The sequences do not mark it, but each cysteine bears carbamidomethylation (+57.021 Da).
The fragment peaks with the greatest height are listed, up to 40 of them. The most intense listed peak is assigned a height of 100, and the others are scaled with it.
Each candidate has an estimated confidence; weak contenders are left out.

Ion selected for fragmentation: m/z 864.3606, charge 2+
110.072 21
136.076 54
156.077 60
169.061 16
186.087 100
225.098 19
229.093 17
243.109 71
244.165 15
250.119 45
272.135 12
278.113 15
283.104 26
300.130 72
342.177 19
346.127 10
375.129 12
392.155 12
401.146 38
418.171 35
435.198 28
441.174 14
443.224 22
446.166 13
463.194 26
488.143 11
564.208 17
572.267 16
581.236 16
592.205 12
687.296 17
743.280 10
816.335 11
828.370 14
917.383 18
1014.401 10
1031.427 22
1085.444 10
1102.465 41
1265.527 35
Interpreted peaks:
110.072  imm H
136.076  imm Y
156.077  y1
169.061  b2-NH3
186.087  b2
225.098  y2-H2O
229.093  int. NN
243.109  y2
250.119  int. NY-CO
272.135  a3
278.113  int. NY
283.104  b3-NH3
300.130  b3
342.177  y3
346.127  int. TED
392.155  int. NNY
435.198  a4
441.174  int. NYY
443.224  y4
446.166  b4-NH3
463.194  b4
572.267  y5
687.296  y6
816.335  y7
917.383  y8
1014.401  y9-NH3
1031.427  y9
1085.444  y10-NH3
1102.465  y10
1265.527  y11
Peptide: ANNYYANTEDETVSH
P(correct): 0.99
Alternative assignments: none close
PTMs: none; Theoretical neutral mass: 1726.7071 Da; Matched intensity: 82%; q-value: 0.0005; Termini: one end was not made by the enzyme; Order not fixed by the main ion series: A1-N2

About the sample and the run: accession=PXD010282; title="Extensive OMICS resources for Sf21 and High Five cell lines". The study's record names Spodoptera frugiperda and Trichoplusia ni. Protease for the digest: trypsin. Fragments with a clear isotope pattern were recalculated as singly charged ions.